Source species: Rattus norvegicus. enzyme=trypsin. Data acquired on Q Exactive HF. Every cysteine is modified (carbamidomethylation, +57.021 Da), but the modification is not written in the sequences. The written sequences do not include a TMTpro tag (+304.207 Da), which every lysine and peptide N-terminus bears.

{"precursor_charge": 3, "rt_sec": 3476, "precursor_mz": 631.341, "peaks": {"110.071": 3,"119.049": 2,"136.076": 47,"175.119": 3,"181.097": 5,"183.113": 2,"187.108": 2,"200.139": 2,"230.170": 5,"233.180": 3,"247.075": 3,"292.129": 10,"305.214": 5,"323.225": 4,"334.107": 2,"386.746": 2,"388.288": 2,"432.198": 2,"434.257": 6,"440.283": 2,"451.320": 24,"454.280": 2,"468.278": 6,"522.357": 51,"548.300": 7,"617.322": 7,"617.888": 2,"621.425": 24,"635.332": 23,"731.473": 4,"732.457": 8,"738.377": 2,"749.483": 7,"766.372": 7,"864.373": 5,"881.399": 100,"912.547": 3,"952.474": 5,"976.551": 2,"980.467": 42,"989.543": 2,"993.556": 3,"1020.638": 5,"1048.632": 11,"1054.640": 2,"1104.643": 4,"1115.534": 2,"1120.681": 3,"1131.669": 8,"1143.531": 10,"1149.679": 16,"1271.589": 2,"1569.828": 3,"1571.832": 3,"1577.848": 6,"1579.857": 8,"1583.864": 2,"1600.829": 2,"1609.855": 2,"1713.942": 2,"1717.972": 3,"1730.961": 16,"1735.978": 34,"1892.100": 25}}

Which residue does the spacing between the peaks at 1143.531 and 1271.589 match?
The gap comes to 128.058. The residue that fits is glutamine (Q), residue mass 128.059.

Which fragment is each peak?
881.399 = b5, 522.357 = y2, 136.076 = imm(Y), 980.467 = b6, 621.425 = y3, 451.320 = y1, 635.332 = b3, 292.129 = int. YQ, 1143.531 = b7, 732.457 = y4-NH3, 766.372 = b4, 548.300 = b2, 749.483 = y4, 617.322 = b3-H2O, 434.257 = b1, 952.474 = a6, 305.214 = tag ion, 864.373 = b5-NH3, 731.473 = y4-H2O, 247.075 = int. MD, 912.547 = y5, 738.377 = a4, 1115.534 = a7, 334.107 = int. SMD, 1271.589 = b8

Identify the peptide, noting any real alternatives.
  ENSMDVYQVAK - 99%

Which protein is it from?
Receptor-type tyrosine-protein phosphatase zeta (Ptprz1, Q62656), residues 2247 to 2257.

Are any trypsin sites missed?
There are none.